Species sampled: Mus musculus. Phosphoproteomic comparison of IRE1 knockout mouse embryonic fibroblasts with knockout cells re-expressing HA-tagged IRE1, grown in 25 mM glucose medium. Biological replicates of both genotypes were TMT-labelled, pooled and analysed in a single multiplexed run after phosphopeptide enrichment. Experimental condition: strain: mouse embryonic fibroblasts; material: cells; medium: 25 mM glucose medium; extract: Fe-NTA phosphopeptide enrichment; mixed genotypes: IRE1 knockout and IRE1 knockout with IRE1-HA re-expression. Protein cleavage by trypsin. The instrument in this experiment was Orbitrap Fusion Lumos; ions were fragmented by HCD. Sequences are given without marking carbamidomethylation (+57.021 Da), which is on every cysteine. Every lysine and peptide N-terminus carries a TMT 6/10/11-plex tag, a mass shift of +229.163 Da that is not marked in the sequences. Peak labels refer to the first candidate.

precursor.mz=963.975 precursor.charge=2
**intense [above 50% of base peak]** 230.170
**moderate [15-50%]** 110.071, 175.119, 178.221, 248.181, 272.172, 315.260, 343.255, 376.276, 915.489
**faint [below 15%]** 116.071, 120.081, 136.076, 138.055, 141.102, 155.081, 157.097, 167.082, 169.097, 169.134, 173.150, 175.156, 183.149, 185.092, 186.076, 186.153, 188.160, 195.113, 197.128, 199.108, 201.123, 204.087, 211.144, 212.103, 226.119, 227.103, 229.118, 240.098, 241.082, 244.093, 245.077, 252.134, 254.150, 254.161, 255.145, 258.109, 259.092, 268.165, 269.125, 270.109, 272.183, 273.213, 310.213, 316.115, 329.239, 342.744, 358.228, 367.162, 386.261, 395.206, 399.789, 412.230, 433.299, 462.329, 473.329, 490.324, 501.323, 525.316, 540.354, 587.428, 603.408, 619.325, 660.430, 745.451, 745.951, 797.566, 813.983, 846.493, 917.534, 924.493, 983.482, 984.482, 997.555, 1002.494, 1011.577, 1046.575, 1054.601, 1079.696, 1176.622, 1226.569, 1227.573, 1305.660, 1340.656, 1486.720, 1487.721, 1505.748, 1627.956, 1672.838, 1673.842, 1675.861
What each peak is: 175.119 y1; 272.172 y2; 343.255 b1; 490.324 b2; 603.408 b3; 660.430 b4; 846.493 b6; 917.534 b7; 1046.575 b8; 254.161 y2-H2O; 255.145 y2-NH3; 412.230 y4-H3PO4; 525.316 y5-H3PO4; 983.482 y9-H3PO4; 1226.569 y12-H3PO4; 1486.720 y14-H3PO4; 315.260 a1; 462.329 a2; 244.093 int GAD; 258.109 int ADA; 316.115 int DAE; 120.081 immonium F; 230.170 cleaved tag; 984.482 y9-H3PO4 13C; 1227.573 y12-H3PO4 13C
Hits:
1. IFLGADAEEEIGT[Phospho]PR 99%
Chemical formula: C79[13C]4H133N19[15N]O30P | Calculated mass: 1925.9339 Da | Share of listed intensity explained: 42% | Bond coverage: 9 of 14 | Source protein: Retinoblastoma-like protein 1 (Rbl1, Q64701) | Residues: 320-334 | Neutral mass: 1925.935 Da